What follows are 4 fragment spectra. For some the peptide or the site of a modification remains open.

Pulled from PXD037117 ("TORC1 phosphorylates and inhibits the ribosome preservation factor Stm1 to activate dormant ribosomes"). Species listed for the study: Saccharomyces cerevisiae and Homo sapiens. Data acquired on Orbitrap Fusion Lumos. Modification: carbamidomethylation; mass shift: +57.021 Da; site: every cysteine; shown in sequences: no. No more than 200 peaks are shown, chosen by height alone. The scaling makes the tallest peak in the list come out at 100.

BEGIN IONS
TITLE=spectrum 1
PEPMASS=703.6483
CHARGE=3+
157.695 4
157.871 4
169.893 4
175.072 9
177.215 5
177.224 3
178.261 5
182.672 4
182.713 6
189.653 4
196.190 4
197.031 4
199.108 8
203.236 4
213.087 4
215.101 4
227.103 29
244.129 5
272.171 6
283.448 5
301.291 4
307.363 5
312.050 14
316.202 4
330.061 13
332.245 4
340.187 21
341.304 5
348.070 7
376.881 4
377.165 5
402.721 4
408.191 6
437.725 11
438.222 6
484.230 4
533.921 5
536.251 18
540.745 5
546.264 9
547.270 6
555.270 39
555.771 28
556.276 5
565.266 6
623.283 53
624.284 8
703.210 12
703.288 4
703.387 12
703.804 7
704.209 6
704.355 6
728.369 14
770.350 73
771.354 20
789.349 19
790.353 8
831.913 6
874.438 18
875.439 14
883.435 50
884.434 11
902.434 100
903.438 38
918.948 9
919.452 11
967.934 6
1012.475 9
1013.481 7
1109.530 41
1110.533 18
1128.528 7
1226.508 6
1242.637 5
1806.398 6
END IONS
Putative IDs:
  SSSSSRQS(+79.97)IPELFSGACTK (prob. 0.40)
  SSSSS(+79.97)RQSIPELFSGACTK (prob. 0.35)
  SSS(+79.97)SSRQSIPELFSGACTK (prob. 0.10)
  SSSS(+79.97)SRQSIPELFSGACTK (prob. 0.10)
Localization is not certain.
Measured neutral mass: 2107.923 Da
Identified fragments, assuming the first: b9-H3PO4 (902.43); y7 (770.35); y6 (623.28); y8 (883.44); y10 (1109.53); y10++ (555.27); b9-H3PO4 isotope (903.44); internal PE (227.10); y10++ isotope (555.77); internal IPE (340.19); y7 isotope (771.35); b8-H3PO4 (789.35); y5 (536.25); y10 isotope (1110.53); y17-H3PO4++ isotope (919.45); y8 isotope (884.43); y10-H2O++ (546.26); y9 (1012.48); b2 (175.07); y17-H3PO4++ (918.95); b8-H3PO4 isotope (790.35); internal PE-CO (199.11); y6 isotope (624.28); y9 isotope (1013.48); b11-H3PO4 (1128.53); y3 (408.19); y17++ (967.93); b11 (1226.51); y15-H3PO4++ (831.91); y10++ 2nd isotope (556.28); y7-NH3++ (377.17)

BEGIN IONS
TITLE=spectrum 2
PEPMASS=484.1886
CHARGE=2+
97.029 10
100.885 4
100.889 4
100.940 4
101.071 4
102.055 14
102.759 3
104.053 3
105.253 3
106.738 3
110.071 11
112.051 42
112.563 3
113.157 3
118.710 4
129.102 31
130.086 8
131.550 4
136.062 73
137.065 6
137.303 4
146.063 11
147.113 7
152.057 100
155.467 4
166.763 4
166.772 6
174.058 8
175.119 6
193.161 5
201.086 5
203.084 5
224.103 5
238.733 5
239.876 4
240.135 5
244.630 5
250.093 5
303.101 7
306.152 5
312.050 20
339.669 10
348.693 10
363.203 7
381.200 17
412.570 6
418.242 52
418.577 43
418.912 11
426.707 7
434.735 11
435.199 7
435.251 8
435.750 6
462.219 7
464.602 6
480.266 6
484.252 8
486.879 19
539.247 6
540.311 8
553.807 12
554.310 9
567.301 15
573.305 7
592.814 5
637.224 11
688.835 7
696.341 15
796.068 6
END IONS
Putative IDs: unassigned
Measured neutral mass: 966.363 Da

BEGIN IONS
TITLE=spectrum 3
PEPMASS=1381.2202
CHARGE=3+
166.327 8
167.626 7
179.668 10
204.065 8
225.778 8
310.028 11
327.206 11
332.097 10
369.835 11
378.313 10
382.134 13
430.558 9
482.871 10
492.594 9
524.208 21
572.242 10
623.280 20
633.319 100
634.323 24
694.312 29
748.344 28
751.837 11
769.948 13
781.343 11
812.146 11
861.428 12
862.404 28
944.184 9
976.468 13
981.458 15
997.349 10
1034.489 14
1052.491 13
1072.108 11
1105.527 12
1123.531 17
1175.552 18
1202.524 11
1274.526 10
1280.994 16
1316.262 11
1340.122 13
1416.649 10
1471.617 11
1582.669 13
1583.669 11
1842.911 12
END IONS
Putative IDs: no confident match
Measured neutral mass: 4140.639 Da

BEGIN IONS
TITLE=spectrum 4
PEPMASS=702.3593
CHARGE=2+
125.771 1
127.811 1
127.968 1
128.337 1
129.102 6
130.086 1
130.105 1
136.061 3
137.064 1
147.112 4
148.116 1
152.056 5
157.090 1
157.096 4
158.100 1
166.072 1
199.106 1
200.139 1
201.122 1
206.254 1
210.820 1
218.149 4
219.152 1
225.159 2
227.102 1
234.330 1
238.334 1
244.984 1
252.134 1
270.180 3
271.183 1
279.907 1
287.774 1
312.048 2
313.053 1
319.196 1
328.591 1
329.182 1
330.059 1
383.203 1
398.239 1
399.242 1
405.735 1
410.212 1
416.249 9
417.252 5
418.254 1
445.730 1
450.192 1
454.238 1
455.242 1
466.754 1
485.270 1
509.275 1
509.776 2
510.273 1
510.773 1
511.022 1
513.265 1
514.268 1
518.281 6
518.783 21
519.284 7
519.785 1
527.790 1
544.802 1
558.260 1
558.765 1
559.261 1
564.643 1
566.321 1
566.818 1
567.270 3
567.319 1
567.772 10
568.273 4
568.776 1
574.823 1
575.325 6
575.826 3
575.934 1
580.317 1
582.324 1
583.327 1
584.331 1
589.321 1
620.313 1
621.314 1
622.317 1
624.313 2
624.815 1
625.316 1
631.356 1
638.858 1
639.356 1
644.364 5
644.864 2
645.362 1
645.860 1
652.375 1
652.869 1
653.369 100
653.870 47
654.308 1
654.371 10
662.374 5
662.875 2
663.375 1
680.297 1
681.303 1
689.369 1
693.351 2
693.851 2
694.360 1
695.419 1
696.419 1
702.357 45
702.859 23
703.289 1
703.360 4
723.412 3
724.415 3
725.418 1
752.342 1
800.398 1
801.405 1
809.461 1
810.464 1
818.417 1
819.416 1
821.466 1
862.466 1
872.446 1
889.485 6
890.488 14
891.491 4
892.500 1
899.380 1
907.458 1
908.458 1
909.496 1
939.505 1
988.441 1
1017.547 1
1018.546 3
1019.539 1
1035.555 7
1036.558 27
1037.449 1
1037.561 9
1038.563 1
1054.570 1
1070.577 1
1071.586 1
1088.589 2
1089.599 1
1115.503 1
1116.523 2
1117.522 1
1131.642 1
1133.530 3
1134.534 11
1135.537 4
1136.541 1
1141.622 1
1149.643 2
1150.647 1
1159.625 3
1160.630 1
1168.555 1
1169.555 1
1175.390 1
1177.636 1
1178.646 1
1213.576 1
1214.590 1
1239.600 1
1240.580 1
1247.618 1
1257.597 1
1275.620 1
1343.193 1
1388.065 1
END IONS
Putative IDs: not identified
Measured neutral mass: 1402.704 Da